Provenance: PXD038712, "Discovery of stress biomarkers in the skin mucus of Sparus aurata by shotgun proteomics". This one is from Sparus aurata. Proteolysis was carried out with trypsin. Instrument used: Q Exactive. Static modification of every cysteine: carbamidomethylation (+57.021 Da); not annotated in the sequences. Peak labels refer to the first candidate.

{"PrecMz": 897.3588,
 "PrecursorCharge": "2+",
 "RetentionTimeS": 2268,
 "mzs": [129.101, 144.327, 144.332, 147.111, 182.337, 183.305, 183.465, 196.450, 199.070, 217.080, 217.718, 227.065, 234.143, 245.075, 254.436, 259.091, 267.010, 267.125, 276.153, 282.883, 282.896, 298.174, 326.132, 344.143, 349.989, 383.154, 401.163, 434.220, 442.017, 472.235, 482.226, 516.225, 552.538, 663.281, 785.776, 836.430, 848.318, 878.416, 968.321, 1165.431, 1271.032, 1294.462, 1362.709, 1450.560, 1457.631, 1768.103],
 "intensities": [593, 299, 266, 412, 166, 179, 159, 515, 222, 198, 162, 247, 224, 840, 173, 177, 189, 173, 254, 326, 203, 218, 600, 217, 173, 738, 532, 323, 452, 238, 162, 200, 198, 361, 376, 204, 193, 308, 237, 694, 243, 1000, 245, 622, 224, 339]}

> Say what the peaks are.
147.11 [y1]; 276.15 [y2]; 663.28 [y5]; 1165.43 [y9]; 1294.46 [y10]; 1450.56 [y12]; 245.08 [b2]; 344.14 [b3]; 401.16 [b4]; 129.10 [y1-H2O]; 516.23 [y4-H2O]; 227.07 [b2-H2O]; 326.13 [b3-H2O]; 383.15 [b4-H2O]; 482.23 [b5-H2O]; 217.08 [a2]; 259.09 [EE internal]

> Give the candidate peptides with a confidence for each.
EDVGVEDEEEEEEEK
Conf.: secure, 99%
Runners-up: nothing close

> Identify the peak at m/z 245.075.
The peak at m/z 245.075 is the ion b2, which here means the first 2 residues (ED), charge 1+.

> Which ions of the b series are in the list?
b2, b3 and b4.

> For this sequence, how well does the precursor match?
m/z (calc) = 897.3578; error = +1.1 ppm.